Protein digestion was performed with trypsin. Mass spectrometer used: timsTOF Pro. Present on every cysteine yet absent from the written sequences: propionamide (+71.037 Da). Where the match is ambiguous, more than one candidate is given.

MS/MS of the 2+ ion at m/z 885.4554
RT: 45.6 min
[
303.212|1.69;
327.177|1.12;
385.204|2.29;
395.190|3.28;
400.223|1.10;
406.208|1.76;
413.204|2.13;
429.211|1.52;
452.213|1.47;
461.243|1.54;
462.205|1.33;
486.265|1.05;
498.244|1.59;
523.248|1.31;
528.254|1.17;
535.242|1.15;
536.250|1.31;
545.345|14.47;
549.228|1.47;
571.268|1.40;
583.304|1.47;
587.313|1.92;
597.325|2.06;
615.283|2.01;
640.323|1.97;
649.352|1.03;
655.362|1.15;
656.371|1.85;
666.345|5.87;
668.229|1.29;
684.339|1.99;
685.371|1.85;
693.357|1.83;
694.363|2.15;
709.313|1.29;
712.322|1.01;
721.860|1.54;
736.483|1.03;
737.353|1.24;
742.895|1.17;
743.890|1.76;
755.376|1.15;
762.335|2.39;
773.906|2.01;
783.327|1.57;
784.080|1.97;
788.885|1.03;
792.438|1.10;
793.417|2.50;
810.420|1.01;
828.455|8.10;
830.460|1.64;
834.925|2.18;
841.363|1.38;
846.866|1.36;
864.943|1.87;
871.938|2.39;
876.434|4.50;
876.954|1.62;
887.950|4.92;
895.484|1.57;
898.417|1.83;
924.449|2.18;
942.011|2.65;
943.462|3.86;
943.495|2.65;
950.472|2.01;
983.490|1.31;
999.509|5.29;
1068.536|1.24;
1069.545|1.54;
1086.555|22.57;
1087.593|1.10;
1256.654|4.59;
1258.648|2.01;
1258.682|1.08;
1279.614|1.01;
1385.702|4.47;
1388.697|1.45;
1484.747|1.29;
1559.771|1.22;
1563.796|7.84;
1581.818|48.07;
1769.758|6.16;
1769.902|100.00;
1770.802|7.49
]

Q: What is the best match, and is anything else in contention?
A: TSPVEGLSGNPADLEKR - 99%

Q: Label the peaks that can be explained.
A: precursor at 1769.902, y15 at 1581.818, y10 at 1086.555, y4 at 545.345, y7 at 828.455, y15-H2O at 1563.796, b7-H2O at 666.345, y9 at 999.509, y12 at 1256.654, precursor-H2O(2+) at 876.434, y13 at 1385.702, b4 at 385.204, y16(2+) at 834.925, b10-H2O at 924.449, internal SPVE at 413.204, y13-H2O(2+) at 684.339, y13(2+) at 693.357, y2 at 303.212, precursor-NH3(2+) at 876.954, y10-NH3 at 1069.545, internal PVEGLS at 583.304, b6 at 571.268, y14 at 1484.747, y10-H2O at 1068.536, y14(2+) at 742.895

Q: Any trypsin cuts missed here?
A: Yes: after K16 (1 in all).

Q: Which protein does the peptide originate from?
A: Plasma membrane calcium-transporting ATPase 4 (ATP2B4, P23634), residues 60 to 76.